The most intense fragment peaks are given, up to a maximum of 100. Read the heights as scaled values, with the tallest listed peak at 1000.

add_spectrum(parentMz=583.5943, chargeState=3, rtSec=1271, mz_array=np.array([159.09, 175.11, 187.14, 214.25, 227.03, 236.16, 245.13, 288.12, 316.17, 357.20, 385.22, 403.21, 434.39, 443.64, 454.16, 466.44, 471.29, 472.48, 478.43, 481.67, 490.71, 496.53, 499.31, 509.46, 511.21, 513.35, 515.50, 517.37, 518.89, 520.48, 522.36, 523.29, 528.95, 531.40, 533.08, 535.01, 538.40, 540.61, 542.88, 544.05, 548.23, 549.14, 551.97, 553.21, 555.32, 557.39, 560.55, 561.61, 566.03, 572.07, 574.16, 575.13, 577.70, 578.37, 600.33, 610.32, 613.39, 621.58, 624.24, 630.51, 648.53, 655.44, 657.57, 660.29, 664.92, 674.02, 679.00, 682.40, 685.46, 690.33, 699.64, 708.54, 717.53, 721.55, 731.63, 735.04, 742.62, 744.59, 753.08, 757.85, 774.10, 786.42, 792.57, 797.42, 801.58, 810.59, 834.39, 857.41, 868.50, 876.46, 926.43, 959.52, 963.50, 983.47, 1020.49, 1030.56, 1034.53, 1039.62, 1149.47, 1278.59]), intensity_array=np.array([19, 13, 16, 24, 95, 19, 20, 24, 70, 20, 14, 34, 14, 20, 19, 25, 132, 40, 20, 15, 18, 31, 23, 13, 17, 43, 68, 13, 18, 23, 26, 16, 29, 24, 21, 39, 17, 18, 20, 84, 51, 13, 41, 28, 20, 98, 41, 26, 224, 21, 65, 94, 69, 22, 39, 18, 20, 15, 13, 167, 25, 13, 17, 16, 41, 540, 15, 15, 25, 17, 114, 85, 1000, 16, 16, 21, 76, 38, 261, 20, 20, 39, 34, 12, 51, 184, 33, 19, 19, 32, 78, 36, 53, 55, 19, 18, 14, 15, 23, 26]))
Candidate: [Acetyl]-SDASSETSRGEEPAGAR
Assignment confidence: 0.99
Lower-ranked matches: -
PTMs: acetylation on the N-terminus
Chemical formula: C67H109N23O32
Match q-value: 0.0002
Fragment ions: 227.03 -> b2-H2O, 288.12 -> a3, 316.17 -> b3, 403.21 -> b4, 471.29 -> y5, 472.48 -> y5 isotope, 515.50 -> y10²⁺, 566.03 -> y11²⁺, 575.13 -> b11²⁺, 600.33 -> y6, 630.51 -> y12²⁺, 674.02 -> y13²⁺, 708.54 -> y14-H2O²⁺, 717.53 -> y14²⁺, 753.08 -> y15²⁺, 786.42 -> y8, 810.59 -> y16²⁺, 963.50 -> b9, 1149.47 -> b11, 1278.59 -> b12

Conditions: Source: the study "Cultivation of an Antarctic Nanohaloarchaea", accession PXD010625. Experimental condition: run type: fraction series; organism: Candidatus Nanohaloarchaeum antarcticus with Halorubrum lacusprofundi (enrichment co-culture); material: cells (whole cell protein extract); extract: SDS-PAGE gel slice, in-gel trypsin digest; fraction: gel slice below 52 kDa. Cleavage enzyme: trypsin. Instrument for these spectra: Orbitrap Fusion Lumos. Fragment masses are of low resolution, good to about 0.5 m/z.